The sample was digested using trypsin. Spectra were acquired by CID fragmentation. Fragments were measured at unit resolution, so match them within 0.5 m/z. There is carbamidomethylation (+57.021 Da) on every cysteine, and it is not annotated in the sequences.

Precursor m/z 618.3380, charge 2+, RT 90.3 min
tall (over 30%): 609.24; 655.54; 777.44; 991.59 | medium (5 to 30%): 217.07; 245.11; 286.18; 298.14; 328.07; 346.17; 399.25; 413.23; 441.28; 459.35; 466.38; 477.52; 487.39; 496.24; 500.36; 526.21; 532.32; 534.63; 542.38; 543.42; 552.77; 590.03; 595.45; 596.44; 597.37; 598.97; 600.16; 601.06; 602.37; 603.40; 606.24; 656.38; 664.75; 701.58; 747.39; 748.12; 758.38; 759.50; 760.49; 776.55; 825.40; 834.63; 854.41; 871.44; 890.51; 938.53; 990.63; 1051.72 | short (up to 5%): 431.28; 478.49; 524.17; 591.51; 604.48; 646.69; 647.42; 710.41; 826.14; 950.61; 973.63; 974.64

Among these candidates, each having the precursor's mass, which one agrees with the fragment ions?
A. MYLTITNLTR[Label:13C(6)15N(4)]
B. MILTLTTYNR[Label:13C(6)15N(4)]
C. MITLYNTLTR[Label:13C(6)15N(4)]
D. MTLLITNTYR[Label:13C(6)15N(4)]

Select C (MITLYNTLTR[Label:13C(6)15N(4)]).

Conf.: 0.99
Marked peaks:
ion	m/z
a2	217.07
b2	245.11
y2	286.18
b3-H2O	328.07
b3	346.17
y3	399.25
a4	431.28
b4-H2O	441.28
b4	459.35
y8-H2O 2+	487.39
y8 2+	496.24
y4	500.36
y5-H2O	596.44
parent-H2O 2+	609.24
y6	777.44
y7	890.51
b8	950.61
y8-H2O	973.63
y8	991.59